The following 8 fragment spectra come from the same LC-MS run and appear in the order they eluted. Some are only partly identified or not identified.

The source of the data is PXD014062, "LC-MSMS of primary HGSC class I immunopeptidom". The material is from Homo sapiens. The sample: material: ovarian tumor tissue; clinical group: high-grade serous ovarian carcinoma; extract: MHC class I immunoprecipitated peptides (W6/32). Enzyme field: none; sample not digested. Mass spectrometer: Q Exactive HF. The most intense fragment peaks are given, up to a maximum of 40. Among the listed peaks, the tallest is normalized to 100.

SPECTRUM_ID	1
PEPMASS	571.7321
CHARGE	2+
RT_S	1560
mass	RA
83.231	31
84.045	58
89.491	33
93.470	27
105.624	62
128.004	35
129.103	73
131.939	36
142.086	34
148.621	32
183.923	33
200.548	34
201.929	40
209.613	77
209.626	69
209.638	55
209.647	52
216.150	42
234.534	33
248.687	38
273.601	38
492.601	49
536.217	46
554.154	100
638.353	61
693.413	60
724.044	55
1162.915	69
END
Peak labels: none made
First choice: unknown
Measured neutral mass: 1141.450 Da

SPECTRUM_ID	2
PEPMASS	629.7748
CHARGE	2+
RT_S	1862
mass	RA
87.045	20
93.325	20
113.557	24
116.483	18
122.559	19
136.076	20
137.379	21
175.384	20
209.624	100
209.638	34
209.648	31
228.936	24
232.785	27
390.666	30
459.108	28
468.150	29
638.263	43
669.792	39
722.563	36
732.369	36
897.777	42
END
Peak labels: none made
First choice: unknown
Measured neutral mass: 1257.535 Da

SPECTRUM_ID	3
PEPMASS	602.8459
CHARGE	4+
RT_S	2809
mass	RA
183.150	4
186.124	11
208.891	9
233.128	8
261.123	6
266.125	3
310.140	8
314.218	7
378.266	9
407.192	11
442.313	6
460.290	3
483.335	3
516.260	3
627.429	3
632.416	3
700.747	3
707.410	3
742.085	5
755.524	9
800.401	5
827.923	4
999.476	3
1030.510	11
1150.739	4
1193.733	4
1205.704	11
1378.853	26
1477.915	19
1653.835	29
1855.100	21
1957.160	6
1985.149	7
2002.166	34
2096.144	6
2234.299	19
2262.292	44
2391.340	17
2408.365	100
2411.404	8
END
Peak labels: b2 = 186.124, int. PY-CO = 233.128, int. PY = 261.123, int. HQ = 266.125, y2 = 310.140, b3 = 314.218, b7^2 = 378.266, y3 = 407.192, b4 = 442.313, b13^3 = 460.290, b9^2 = 483.335, b6 = 627.429, b12^2 = 632.416, b7 = 755.524, y6 = 800.401, y8 = 1030.510, b11 = 1150.739, b13 = 1378.853, b14 = 1477.915, y14 = 1653.835, b18-NH3 = 1985.149, b18 = 2002.166, a20 = 2234.299, b20 = 2262.292, precursor = 2408.365
First choice: GKKKGKKPLNALDVMKHQPYQ (99%)
Mods: none
Error: +0.9 ppm
Share of listed intensity explained: 78%
Bond coverage: 14 of 20
Taxon: Homo sapiens
Measured neutral mass: 2407.354 Da

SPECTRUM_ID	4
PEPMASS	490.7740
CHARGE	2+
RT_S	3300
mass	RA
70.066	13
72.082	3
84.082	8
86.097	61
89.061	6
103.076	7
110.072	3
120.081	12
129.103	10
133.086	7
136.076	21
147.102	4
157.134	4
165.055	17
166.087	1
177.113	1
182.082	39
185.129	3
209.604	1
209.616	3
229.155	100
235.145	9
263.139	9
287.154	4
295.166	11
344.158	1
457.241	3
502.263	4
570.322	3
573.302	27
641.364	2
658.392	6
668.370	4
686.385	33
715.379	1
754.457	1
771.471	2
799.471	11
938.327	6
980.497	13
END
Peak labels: K-NH3 immonium = 84.082, L/I immonium = 86.097, Y immonium = 136.076, y1 = 182.082, b6^2 = 287.154, y2 = 295.166, b4 = 344.158, b6 = 573.302, a7 = 658.392, b7-H2O = 668.370, b7 = 686.385, a8 = 771.471, b8 = 799.471
First choice: SAANKTIIY (80%)
Measured neutral mass: 979.533 Da

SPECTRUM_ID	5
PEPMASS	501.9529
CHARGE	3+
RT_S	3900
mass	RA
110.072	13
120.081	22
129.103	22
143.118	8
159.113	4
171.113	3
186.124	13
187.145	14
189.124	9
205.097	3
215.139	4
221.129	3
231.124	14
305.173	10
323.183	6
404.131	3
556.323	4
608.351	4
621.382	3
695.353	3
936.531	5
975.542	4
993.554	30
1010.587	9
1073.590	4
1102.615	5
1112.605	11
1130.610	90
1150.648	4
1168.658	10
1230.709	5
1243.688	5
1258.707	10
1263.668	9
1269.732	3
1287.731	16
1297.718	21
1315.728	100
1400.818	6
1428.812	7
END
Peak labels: H immonium = 110.072, F immonium = 120.081, y2-H2O = 171.113, b2 = 186.124, y2 = 189.124, int. FG = 205.097, b3-H2O = 305.173, b3 = 323.183, b6 = 621.382, a12 = 1230.709, b12 = 1258.707, a13 = 1287.731, b13-H2O = 1297.718, b13 = 1315.728, a14 = 1400.818, b14 = 1428.812
First choice: GKHGKLKFGTFGGLG (90%)
Mods: none
Error: +0.7 ppm
Share of listed intensity explained: 48%
Bond coverage: 6 of 14
Taxon: Homo sapiens
Measured neutral mass: 1502.837 Da

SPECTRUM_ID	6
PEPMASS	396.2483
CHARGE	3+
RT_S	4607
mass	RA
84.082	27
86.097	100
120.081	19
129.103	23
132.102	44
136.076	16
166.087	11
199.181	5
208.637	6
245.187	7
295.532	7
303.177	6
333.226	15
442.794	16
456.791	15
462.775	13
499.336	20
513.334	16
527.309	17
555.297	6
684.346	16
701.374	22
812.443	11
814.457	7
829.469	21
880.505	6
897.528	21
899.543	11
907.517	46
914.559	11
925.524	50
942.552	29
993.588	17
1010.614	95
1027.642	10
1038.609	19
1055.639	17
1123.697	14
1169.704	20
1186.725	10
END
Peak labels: K-NH3 immonium = 84.082, L/I immonium = 86.097, y1 = 132.102, y2 = 245.187, b7-H2O^2 = 462.775, b5-NH3 = 684.346, b5 = 701.374, b6-NH3 = 812.443, b6 = 829.469, a7 = 914.559, b7-NH3 = 925.524, b7 = 942.552, a8 = 1027.642, b8-NH3 = 1038.609, b8 = 1055.639
First choice: KRTWEKLLL (90%)
Mods: none
Error: -0.3 ppm
Share of listed intensity explained: 47%
Bond coverage: 4 of 8
Measured neutral mass: 1185.723 Da

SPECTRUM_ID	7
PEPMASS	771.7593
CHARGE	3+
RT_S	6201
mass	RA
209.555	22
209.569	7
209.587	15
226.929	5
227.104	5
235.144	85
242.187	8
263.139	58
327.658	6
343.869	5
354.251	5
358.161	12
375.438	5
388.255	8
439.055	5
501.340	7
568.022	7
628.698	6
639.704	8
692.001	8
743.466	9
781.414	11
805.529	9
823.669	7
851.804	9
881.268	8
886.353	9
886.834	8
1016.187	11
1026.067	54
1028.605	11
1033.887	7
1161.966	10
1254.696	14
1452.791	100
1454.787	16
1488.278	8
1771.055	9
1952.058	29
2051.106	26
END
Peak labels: int. PE = 227.104, a2 = 235.144, int. LK = 242.187, b2 = 263.139, int. VEE = 358.161, y3 = 388.255, y4 = 501.340, y6 = 743.466, y18^2 = 1026.067, y9 = 1028.605, y11 = 1254.696, y13 = 1452.791, y17 = 1952.058
First choice: VYVEELKPTPEGDLEILLQK (90%)
Mods: none
Error: +2.0 ppm
Share of listed intensity explained: 61%
Bond coverage: 8 of 19
Taxon: Bos taurus
Measured neutral mass: 2312.256 Da

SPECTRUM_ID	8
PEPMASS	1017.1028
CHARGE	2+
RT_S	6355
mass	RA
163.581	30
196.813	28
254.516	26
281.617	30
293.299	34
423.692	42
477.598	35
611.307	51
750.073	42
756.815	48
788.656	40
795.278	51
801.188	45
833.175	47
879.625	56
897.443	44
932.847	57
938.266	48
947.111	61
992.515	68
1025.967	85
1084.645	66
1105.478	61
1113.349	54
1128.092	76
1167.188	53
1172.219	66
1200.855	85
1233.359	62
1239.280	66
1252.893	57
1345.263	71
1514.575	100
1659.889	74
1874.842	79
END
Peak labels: none made
First choice: not identified
Measured neutral mass: 2032.191 Da